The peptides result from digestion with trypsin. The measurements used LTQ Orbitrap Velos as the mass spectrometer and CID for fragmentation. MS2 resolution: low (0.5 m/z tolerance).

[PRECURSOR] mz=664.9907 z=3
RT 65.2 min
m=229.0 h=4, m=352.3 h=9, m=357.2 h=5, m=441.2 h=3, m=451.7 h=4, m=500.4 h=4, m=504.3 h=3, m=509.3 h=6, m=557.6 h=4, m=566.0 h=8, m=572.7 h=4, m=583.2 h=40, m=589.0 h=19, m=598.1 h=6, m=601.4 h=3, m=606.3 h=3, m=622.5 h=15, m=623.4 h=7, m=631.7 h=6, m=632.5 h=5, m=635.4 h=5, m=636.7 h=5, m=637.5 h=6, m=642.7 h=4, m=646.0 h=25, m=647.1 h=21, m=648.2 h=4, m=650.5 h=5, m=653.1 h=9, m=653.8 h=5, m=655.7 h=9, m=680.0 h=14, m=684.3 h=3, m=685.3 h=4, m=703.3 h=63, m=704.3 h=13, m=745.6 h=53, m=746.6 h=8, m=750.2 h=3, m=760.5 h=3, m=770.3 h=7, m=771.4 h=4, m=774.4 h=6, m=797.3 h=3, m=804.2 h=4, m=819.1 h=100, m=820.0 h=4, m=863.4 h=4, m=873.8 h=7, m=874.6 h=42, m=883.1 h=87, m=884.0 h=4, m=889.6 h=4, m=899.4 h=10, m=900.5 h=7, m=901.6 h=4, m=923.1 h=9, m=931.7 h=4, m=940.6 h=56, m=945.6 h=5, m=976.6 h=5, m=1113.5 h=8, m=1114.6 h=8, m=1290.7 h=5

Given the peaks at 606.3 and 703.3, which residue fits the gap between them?
A gap of 97.0 fits proline (P), residue mass 97.1.

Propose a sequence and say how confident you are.
LDQFMDLIDKAPEDSQK, very strong, 99%

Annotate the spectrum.
819.1 y14++
883.1 y15++
703.3 y6
940.6 y16++
745.6 y13++
583.2 y15-H2O+++
646.0 b11++
589.0 y15+++ or y5-NH3
622.5 y11++
680.0 y12++
704.3 y6 isotope
352.3 y6++
566.0 y10++
509.3 y9++
774.4 y7
357.2 b3
1290.7 b11
635.4 b5
976.6 b8
229.0 b2
451.7 y8++
863.4 b7
606.3 y5
504.3 b4
750.2 b6